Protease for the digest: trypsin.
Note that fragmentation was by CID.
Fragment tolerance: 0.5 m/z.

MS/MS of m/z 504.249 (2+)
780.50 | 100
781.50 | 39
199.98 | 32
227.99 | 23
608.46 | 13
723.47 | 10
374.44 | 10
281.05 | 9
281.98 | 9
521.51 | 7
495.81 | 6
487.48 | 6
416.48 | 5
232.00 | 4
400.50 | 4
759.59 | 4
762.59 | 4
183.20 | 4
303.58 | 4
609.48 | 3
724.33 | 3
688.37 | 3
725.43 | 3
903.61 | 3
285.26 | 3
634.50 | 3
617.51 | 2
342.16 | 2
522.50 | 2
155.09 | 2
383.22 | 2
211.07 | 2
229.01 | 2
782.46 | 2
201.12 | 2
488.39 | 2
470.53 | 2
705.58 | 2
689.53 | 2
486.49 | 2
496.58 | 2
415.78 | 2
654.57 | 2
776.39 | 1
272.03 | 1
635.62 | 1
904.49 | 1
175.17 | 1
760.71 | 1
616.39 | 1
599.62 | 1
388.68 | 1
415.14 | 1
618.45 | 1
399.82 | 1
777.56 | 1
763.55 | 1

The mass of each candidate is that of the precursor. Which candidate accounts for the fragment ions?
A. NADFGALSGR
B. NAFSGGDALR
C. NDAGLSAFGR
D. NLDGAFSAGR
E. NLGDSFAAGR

Choice E, NLGDSFAAGR. Number of matched b and y ions: 5 for A, 1 for B, 3 for C, 10 for D and 15 for E.

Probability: 99%
Peak annotations:
ion	m/z
y4	374.44
y5	521.51
y6	608.46
y7	723.47
y8	780.50
b2	227.99
b4	400.50
b5	487.48
b6	634.50
y8-18	762.59
b4-17	383.22
b6-17	617.51
b7-17	688.37
b8-17	759.59
a2	199.98
b5+i	488.39
y5+i	522.50
y6+i	609.48
b6-17+i	618.45
b6+i	635.62
y7+i	724.33
b8-17+i	760.71
y8+i	781.50